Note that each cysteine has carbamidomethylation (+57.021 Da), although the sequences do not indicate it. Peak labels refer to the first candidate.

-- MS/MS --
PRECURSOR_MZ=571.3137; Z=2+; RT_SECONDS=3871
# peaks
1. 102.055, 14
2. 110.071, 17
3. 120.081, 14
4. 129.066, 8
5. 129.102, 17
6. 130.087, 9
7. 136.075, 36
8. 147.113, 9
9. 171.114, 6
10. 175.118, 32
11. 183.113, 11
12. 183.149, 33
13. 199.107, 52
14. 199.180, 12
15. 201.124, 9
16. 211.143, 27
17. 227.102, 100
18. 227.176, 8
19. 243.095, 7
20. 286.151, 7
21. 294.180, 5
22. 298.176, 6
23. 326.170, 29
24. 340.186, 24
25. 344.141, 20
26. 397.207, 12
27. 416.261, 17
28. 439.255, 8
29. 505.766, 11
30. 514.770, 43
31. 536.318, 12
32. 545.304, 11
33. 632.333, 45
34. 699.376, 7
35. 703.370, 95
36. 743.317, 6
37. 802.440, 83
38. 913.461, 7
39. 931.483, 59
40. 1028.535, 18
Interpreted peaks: y_1 (175.118), y_3 (416.261), y_4 (545.304), y_5 (632.333), y_6 (703.370), y_7 (802.440), y_8 (931.483), y_9 (1028.535), y_9++ (514.770), b_2 (211.143), b_3 (340.186), b_4 (439.255), y_2-NH3 (286.151), y_9-H2O++ (505.766), a_2 (183.149), int(VA) (171.114), int(PE-CO) (199.107), int(PE) (227.102), int(PEV) (326.170), int(PEVA) (397.207), immonium E (102.055)
Candidate sequences:
  LPEVASEIQR, probability 99%
Modified residues: none | Formula: C49H84N14O17 | Mass error: -0.9 ppm | Observed mass: 1140.613 Da

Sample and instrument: Enzyme used for proteolysis: trypsin. Tandem mass spectra were obtained on Q Exactive by means of HCD fragmentation.